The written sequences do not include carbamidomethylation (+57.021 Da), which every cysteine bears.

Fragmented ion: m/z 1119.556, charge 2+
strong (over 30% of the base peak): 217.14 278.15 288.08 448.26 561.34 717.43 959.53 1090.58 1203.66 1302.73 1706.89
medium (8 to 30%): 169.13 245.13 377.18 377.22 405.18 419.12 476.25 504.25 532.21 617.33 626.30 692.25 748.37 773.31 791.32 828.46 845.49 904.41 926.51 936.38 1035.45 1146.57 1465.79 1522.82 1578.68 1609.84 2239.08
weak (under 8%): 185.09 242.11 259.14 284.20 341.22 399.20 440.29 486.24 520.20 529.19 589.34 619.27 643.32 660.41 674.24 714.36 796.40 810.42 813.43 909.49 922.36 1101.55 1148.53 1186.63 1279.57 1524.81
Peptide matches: {"LMN[+0.9840]GDPSGYVLMNQGVIAVMK": 0.95}
Chemical formula: C97H160N24O30S3 | Monoisotopic mass: 2237.0894 Da | Matched intensity: 77% | Bonds covered: 16 of 20 | Protein: Probable sugar-binding periplasmic protein (FUT82_15225, A0A0B7GUY2) | Neutral mass: 2237.097 Da | Order taken from the database: L1-M2, N3-D5, M20-K21
Fragment ions: 185.09 int PS, 217.14 a2+, 242.11 int PSG, 245.13 b2+, 278.15 y2+, 284.20 int VIA, 288.08 int N[+0.9840]GD, 341.22 int GVIA, 377.22 y3+, 399.20 int NQGV, 405.18 int PSGY, 419.12 int MN[+0.9840]GD, 448.26 y4+, 504.25 int PSGYV, 532.21 b5+, 561.34 y5+, 617.33 int PSGYVL, 660.41 y6+, 717.43 y7+, 773.31 b8+, 828.46 y8-NH3+, 845.49 y8+, 936.38 b9+, 959.53 y9+, 1035.45 b10+, 1090.58 y10+, 1148.53 b11+, 1186.63 y11-NH3+, 1203.66 y11+, 1279.57 b12+, 1302.73 y12+, 1465.79 y13+, 1522.82 y14+, 1578.68 b15+, 1609.84 y15+, 1706.89 y16+

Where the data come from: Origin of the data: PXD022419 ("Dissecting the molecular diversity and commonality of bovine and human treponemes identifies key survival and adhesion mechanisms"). Sample conditions: organism: Treponema phagedenis; material: cell pellet. Peptides were generated by digestion with trypsin. Tandem mass spectra were obtained on Q Exactive.